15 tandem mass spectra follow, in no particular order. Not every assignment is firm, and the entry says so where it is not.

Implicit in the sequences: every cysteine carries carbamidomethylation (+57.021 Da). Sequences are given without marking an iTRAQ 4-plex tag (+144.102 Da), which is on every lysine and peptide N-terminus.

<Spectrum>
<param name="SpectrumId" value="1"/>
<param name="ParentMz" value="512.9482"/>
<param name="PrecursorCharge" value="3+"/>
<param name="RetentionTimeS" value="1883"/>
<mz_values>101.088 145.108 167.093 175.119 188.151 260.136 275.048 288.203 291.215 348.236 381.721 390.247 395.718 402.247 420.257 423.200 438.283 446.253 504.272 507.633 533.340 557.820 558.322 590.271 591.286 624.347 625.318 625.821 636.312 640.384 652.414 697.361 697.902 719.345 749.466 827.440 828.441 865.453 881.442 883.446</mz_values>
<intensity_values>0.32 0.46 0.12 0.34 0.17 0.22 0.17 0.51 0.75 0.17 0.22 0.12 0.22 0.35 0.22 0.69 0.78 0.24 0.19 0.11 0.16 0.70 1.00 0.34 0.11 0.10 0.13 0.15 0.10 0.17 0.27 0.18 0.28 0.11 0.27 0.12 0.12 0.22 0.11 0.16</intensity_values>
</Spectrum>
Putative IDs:
#1 YDPQKEAELR, probability 0.90
Cleavages seen: 3 of 9
Protein: Calponin-2 (CNN2, Q99439)
Position in protein: 26-35
Protein's organism: Homo sapiens
What each peak is:
- tag ion, 145.108
- y1, 175.119
- y2, 288.203
- b2, 423.200
- y8(2+), 557.820
- b8(2+), 625.318
- b8(2+) iso1, 625.821
- int. PQKEAE, 827.440
- int. PQKEAE iso1, 828.441

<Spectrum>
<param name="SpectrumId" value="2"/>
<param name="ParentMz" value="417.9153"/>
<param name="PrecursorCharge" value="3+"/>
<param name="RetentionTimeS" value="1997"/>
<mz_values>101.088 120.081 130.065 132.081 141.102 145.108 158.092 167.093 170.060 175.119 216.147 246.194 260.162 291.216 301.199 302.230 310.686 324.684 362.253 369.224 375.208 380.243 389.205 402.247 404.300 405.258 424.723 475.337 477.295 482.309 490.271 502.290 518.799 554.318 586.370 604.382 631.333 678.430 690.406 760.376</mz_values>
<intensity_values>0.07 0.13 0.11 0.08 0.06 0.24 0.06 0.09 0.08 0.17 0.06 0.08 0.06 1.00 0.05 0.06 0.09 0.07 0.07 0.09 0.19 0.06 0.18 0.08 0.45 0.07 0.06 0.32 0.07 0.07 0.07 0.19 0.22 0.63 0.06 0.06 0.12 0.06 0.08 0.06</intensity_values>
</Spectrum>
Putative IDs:
#1 AFREEAIK, probability 0.99
Cleavages seen: 6 of 7
Protein: X-ray repair cross-complementing protein 5 (XRCC5, P13010)
Position in protein: 641-648
Protein's organism: Homo sapiens
What each peak is:
- Imm-F, 120.081
- tag ion, 145.108
- b1, 216.147
- b3(2+), 260.162
- y1, 291.216
- b4(2+), 324.684
- b5(2+), 389.205
- y2, 404.300
- b6(2+), 424.723
- y3, 475.337
- b3-NH3, 502.290
- y7(2+), 518.799
- y4-H2O, 586.370
- y4, 604.382
- b4-NH3, 631.333
- b5-NH3, 760.376

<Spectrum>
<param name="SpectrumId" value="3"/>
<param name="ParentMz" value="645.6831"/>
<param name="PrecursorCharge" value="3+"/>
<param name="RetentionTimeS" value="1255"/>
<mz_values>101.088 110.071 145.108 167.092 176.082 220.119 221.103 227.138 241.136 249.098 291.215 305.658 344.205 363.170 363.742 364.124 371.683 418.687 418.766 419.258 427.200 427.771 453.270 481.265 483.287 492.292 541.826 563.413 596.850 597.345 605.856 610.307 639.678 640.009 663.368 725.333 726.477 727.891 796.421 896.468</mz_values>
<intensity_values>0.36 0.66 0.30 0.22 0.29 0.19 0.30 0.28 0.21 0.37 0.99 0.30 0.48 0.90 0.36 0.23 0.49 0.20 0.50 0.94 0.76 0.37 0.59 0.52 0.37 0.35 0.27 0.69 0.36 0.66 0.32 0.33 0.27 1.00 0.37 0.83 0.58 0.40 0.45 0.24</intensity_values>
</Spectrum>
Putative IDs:
#1 AQHEDQVEQYKK, probability 0.99
Cleavages seen: 10 of 11
Protein: Prelamin-A/C (LMNA, P02545)
Position in protein: 250-261
Protein's organism: Homo sapiens
What each peak is:
- Imm-H, 110.071
- tag ion, 145.108
- b3(2+), 241.136
- y1, 291.215
- b4(2+), 305.658
- b2, 344.205
- b5(2+), 363.170
- y3(2+), 363.742
- b6-NH3(2+), 418.687
- y4-NH3(2+), 419.258
- b6(2+), 427.200
- y4(2+), 427.771
- a3, 453.270
- b3, 481.265
- y5-H2O(2+), 483.287
- y5(2+), 492.292
- y6(2+), 541.826
- y2, 563.413
- y7-H2O(2+), 596.850
- y7-NH3(2+), 597.345
- y7(2+), 605.856
- b4, 610.307
- prec-H2O(3+), 639.678
- prec-NH3(3+), 640.009
- y8(2+), 663.368
- b5, 725.333
- y3, 726.477
- y9(2+), 727.891
- y10(2+), 796.421

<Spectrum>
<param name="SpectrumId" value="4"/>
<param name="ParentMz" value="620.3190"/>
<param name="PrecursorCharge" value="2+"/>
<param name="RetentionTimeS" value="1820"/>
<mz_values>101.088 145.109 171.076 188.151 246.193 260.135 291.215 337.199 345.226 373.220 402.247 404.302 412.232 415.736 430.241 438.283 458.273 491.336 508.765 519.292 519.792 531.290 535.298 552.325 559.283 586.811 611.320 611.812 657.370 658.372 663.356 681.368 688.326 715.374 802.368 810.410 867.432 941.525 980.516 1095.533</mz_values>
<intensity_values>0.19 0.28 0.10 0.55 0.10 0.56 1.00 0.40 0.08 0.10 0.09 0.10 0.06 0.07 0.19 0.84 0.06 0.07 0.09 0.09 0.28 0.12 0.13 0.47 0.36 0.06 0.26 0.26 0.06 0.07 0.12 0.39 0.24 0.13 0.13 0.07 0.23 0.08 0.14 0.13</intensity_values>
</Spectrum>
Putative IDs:
#1 DLGEENFK, probability 0.90
Cleavages seen: 7 of 7
Protein: Albumin (ALB, P02768)
Position in protein: 37-44
Protein's organism: Homo sapiens
What each peak is:
- tag ion, 145.109
- b1, 260.135
- y1, 291.215
- a2, 345.226
- b2, 373.220
- a3, 402.247
- b3-H2O, 412.232
- b3, 430.241
- y2, 438.283
- a4, 531.290
- y3-NH3, 535.298
- y3, 552.325
- b4, 559.283
- prec-H2O(2+), 611.320
- prec-NH3(2+), 611.812
- y4-H2O, 663.356
- y4, 681.368
- b5, 688.326
- b6, 802.368
- y5, 810.410
- y6, 867.432
- y7, 980.516

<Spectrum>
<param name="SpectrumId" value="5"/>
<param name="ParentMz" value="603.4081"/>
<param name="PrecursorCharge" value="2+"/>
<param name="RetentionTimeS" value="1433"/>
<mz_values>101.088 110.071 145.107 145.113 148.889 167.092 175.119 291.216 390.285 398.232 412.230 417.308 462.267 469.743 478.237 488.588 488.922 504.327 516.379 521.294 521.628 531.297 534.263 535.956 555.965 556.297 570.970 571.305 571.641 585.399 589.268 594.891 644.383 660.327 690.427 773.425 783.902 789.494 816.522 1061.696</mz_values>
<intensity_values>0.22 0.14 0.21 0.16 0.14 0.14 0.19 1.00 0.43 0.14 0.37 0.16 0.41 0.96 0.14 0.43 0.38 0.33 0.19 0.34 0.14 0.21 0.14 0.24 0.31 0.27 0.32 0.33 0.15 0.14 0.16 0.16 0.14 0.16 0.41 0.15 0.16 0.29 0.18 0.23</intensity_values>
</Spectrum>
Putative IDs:
#1 KVSVNVK, probability 0.90
Cleavages seen: 5 of 6
Protein: Caveolae-associated protein 1 (CAVIN1, Q6NZI2)
Position in protein: 116-122
Protein's organism: Homo sapiens
What each peak is:
- y1, 291.216
- y2, 390.285
- b1, 417.308
- y3, 504.327
- b2, 516.379
- b3-H2O, 585.399
- prec-NH3(2+), 594.891
- y5, 690.427
- y6, 789.494
- b5, 816.522

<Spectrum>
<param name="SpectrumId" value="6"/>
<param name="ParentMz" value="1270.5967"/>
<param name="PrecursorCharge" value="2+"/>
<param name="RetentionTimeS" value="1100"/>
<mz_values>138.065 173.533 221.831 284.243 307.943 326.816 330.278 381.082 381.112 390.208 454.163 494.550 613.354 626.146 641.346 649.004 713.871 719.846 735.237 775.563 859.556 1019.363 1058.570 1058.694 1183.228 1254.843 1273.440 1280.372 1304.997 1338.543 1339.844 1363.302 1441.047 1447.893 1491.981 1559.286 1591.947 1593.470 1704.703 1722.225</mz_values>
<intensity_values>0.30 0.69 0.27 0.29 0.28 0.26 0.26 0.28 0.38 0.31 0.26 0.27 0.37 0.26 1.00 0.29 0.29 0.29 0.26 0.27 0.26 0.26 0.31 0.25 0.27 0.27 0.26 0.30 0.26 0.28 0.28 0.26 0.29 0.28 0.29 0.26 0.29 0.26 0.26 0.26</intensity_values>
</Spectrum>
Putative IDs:
#1 RPGGEPSPEGTTGQSYNQYSQR, probability 0.60
What each peak is:
- y3, 390.208
- a5, 613.354
- b5, 641.346

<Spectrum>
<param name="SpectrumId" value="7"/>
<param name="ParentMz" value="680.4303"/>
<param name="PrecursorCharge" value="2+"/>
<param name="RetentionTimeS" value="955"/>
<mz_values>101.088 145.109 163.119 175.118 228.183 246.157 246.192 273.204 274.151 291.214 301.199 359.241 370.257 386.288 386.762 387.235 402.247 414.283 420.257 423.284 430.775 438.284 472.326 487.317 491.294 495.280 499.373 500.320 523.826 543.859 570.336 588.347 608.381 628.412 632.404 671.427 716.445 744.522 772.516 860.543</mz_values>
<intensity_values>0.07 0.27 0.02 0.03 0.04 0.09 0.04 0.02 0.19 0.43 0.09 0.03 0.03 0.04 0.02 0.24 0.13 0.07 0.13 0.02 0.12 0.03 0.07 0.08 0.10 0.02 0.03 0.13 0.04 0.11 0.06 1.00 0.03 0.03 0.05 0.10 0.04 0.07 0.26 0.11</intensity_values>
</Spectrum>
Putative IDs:
#1 EIIKPAEK, probability 0.99
Cleavages seen: 7 of 7
Protein: Periostin (POSTN, Q15063)
Position in protein: 490-497
Protein's organism: Homo sapiens
What each peak is:
- tag ion, 145.109
- a1, 246.157
- y1-H2O, 273.204
- b1, 274.151
- y1, 291.214
- a2, 359.241
- int. KP, 370.257
- int. IK, 386.288
- b4(2+), 386.762
- b2, 387.235
- y2-H2O, 402.247
- y2, 420.257
- y5(2+), 430.775
- a3, 472.326
- y6(2+), 487.317
- y3, 491.294
- int. IIK, 499.373
- b3, 500.320
- y7(2+), 543.859
- y4-H2O, 570.336
- y4, 588.347
- prec-H2O(2+), 671.427
- a4, 744.522
- b4, 772.516
- y5, 860.543

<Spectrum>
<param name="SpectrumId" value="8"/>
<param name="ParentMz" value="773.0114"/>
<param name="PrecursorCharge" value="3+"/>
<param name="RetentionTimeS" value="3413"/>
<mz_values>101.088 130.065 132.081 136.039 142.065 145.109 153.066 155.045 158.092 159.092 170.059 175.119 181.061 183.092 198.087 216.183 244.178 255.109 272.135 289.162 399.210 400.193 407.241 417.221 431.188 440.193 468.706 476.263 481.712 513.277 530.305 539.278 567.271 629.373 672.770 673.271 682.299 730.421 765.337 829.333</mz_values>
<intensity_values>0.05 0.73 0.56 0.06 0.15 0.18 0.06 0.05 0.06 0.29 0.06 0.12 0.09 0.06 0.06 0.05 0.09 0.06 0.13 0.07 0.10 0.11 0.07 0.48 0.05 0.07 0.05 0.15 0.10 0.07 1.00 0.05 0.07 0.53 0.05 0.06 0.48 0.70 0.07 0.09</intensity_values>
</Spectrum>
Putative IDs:
#1 VYCDM[+15.9949]NTENGGWTVIQNR, probability 0.90
Cleavages seen: 11 of 17
Protein: Fibrinogen beta chain (FGB, P02675)
Position in protein: 268-285
Protein's organism: Homo sapiens
What each peak is:
- tag ion, 145.109
- y1-NH3, 158.092
- Imm-W, 159.092
- y1, 175.119
- a1, 216.183
- b1, 244.178
- y2-NH3, 272.135
- y2, 289.162
- y3-H2O, 399.210
- y3-NH3, 400.193
- b2, 407.241
- y3, 417.221
- y4-NH3, 513.277
- y4, 530.305
- a3, 539.278
- b3, 567.271
- y5, 629.373
- b4, 682.299
- y6, 730.421
- b5-CH4SO, 765.337
- b5, 829.333

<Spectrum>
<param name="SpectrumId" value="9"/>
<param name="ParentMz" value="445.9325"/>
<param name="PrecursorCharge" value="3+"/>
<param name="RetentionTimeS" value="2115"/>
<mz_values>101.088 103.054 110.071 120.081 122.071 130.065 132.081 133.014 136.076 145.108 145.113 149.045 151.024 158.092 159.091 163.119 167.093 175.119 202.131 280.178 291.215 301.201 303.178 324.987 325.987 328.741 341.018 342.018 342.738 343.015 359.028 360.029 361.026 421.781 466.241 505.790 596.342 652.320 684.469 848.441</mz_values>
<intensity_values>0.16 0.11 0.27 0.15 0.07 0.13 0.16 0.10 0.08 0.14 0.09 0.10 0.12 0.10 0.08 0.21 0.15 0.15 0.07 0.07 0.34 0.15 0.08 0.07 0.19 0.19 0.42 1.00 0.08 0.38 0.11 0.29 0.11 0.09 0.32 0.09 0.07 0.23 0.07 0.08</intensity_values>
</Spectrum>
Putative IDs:
#1 AKPVWYAGR, probability 0.99
Cleavages seen: 5 of 8
Protein: 2-oxoglutarate dehydrogenase complex component E1 (OGDH, Q02218)
Position in protein: 980-988
Protein's organism: Homo sapiens
What each peak is:
- Imm-Y, 136.076
- tag ion, 145.108
- y1-NH3, 158.092
- Imm-W, 159.091
- y1, 175.119
- y3, 303.178
- b4(2+), 342.738
- y4, 466.241
- y5, 652.320
- b4, 684.469
- y7, 848.441

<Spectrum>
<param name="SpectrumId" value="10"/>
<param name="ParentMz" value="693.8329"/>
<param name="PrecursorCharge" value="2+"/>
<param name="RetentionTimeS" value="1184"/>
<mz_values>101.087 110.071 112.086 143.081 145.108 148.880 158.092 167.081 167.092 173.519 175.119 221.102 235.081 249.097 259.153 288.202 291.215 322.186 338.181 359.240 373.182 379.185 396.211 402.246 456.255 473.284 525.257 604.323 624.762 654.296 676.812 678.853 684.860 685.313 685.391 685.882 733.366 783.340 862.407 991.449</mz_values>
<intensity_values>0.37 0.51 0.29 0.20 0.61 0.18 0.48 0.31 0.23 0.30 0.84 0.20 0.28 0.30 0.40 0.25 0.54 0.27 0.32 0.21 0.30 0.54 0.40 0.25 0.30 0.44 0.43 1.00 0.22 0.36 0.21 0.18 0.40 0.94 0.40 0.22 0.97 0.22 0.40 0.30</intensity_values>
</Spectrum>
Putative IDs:
#1 NHEEEMNALR, probability 0.99
Cleavages seen: 9 of 9
What each peak is:
- Imm-H, 110.071
- Imm-R-NH3, 112.086
- tag ion, 145.108
- y1-NH3, 158.092
- y1, 175.119
- b1, 259.153
- y2, 288.202
- y3, 359.240
- b2-NH3, 379.185
- b2, 396.211
- y4-NH3, 456.255
- y4, 473.284
- b3, 525.257
- y5, 604.323
- b4, 654.296
- prec-NH3(2+), 685.313
- y6, 733.366
- b5, 783.340
- y7, 862.407
- y8, 991.449

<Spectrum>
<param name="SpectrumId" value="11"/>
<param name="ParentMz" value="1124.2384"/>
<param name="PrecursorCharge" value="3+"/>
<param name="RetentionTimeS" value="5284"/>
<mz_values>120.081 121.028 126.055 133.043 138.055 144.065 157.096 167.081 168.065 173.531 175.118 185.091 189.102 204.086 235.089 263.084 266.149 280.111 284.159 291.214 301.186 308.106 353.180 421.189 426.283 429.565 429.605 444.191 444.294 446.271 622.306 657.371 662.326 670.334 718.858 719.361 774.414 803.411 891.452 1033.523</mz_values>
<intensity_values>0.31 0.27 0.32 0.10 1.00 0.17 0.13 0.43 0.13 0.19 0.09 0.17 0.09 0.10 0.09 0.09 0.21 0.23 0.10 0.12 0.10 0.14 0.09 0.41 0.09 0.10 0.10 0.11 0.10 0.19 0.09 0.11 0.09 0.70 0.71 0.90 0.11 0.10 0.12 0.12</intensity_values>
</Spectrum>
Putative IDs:
#1 VLSSSGSEAAVPSVCFLVPPPNQEAQEAVTR, probability 0.90
Cleavages seen: 8 of 30
Protein: Plectin (PLEC, Q15149)
Position in protein: 978-1008
Protein's organism: Homo sapiens
What each peak is:
- Imm-F, 120.081
- Imm-C(cam), 133.043
- y1, 175.118
- int. VPS-H2O, 266.149
- int. VPS, 284.159
- int. CFL, 421.189
- b3-H2O, 426.283
- int. PSVC, 444.191
- b3, 444.294
- y4, 446.271
- b6-H2O, 657.371
- y12(2+), 670.334
- y13(2+), 718.858
- y13(2+) iso1, 719.361
- y7, 774.414
- b8, 891.452
- b10, 1033.523

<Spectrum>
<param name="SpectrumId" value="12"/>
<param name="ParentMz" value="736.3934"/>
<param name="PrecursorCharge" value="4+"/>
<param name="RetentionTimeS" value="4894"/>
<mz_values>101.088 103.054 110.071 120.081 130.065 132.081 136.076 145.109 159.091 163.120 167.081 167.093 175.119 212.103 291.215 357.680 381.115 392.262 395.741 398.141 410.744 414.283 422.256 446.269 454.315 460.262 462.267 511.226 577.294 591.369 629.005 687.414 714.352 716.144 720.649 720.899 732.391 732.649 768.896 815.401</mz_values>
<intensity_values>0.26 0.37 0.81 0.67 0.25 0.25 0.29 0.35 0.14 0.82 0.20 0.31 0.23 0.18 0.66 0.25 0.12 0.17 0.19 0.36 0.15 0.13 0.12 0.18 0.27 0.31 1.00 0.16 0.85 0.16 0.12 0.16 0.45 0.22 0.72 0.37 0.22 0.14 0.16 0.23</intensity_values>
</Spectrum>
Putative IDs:
#1 KMLEEIM[+15.9949]KYEASILTHDSSIR, probability 0.90
Cleavages seen: 7 of 20
Protein: Fibrinogen gamma chain (FGG, P02679)
Position in protein: 114-134
Protein's organism: Homo sapiens
What each peak is:
- Imm-H, 110.071
- Imm-Y, 136.076
- tag ion, 145.109
- y1, 175.119
- y6(2+), 357.680
- b4(2+), 395.741
- b5(2+), 460.262
- y4, 462.267
- y5, 577.294
- y6, 714.352
- y7, 815.401

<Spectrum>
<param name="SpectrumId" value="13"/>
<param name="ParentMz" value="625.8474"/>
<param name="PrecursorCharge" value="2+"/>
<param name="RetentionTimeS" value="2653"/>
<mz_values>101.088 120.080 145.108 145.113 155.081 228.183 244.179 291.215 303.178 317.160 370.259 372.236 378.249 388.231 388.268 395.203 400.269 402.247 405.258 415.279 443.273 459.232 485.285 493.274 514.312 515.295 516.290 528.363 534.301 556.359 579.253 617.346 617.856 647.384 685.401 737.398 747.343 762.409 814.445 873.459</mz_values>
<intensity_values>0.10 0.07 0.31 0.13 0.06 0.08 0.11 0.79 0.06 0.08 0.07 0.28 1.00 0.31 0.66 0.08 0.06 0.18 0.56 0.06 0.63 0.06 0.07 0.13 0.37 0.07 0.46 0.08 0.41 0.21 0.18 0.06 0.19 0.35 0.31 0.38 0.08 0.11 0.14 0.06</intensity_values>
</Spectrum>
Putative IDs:
#1 VVGNPFDSK, probability 0.99
Cleavages seen: 6 of 8
Protein: Aldehyde dehydrogenase, mitochondrial (ALDH2, P05091)
Position in protein: 347-355
Protein's organism: Homo sapiens
What each peak is:
- Imm-F, 120.080
- tag ion, 145.108
- b1, 244.179
- y1, 291.215
- y2, 378.249
- b3, 400.269
- y3, 493.274
- b4, 514.312
- prec-NH3(2+), 617.346
- y5, 737.398
- b7, 873.459

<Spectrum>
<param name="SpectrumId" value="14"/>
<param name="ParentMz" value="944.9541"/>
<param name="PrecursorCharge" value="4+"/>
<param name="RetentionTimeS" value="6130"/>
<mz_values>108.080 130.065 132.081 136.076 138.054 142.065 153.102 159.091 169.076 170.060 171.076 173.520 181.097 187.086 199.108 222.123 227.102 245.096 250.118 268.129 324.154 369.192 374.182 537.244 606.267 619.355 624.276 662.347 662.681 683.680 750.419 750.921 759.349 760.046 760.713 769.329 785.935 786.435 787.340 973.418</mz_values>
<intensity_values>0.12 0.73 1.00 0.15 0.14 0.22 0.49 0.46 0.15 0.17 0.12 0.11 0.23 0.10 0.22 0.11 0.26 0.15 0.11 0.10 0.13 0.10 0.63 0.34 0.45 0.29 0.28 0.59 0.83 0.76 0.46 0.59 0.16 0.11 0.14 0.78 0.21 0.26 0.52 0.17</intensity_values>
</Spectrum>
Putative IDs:
#1 NDYSYWLSTPEPMPM[+15.9949]SM[+15.9949]APITGENIRPFISR, probability 0.30
#2 NDYSYWLSTPEPM[+15.9949]PMSM[+15.9949]APITGENIRPFISR, probability 0.30
#3 NDYSYWLSTPEPM[+15.9949]PM[+15.9949]SMAPITGENIRPFISR, probability 0.25
Same sequence; the site is what is uncertain.
Protein: Collagen alpha-1(IV) chain (COL4A1, P02462)
Position in protein: 1517-1547
Protein's organism: Homo sapiens
What each peak is (first sequence):
- Imm-Y, 136.076
- Imm-W, 159.091
- int. TP-H2O, 181.097
- int. TP, 199.108
- int. PE, 227.102
- int. PM[+15.9949], 245.096
- int. PEP, 324.154
- b2, 374.182
- b3, 537.244
- b4-H2O, 606.267
- y5, 619.355
- b4, 624.276
- y18(3+), 683.680
- y13(2+), 750.419
- y13(2+) iso1, 750.921
- a5, 759.349
- b5-H2O, 769.329
- y14(2+), 785.935
- y14(2+) iso1, 786.435
- b5, 787.340
- b6, 973.418

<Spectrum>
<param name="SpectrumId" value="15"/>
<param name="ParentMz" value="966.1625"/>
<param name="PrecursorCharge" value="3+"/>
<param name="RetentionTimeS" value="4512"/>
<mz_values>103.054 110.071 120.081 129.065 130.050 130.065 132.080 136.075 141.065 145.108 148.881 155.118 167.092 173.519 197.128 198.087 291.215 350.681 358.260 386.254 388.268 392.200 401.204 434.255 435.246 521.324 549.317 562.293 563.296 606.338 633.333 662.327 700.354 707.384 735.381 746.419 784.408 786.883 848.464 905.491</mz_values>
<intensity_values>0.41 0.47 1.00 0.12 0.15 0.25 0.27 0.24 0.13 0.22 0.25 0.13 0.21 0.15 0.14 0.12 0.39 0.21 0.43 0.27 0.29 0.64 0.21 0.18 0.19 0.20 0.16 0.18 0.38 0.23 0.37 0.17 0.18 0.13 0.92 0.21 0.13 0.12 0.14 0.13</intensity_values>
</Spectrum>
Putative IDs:
#1 FAAEHTIFASNTSSLQITSIANATTR, probability 0.90
Cleavages seen: 7 of 25
Protein: Hydroxyacyl-coenzyme A dehydrogenase, mitochondrial (HADH, Q16836)
Position in protein: 137-162
Protein's organism: Homo sapiens
What each peak is:
- Imm-H, 110.071
- Imm-F, 120.081
- tag ion, 145.108
- b5(2+), 350.681
- b6-H2O(2+), 392.200
- b6(2+), 401.204
- b3, 434.255
- y5, 562.293
- b4, 563.296
- y6, 633.333
- b5, 700.354
- y7, 746.419

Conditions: Sample source (organism): Homo sapiens. Conditions of this sample: material: brain vessel tissue; groups in itraq mix: control and three intracranial aneurysm subgroups (pooled). Proteins were digested with trypsin. These are HCD spectra acquired on LTQ Orbitrap.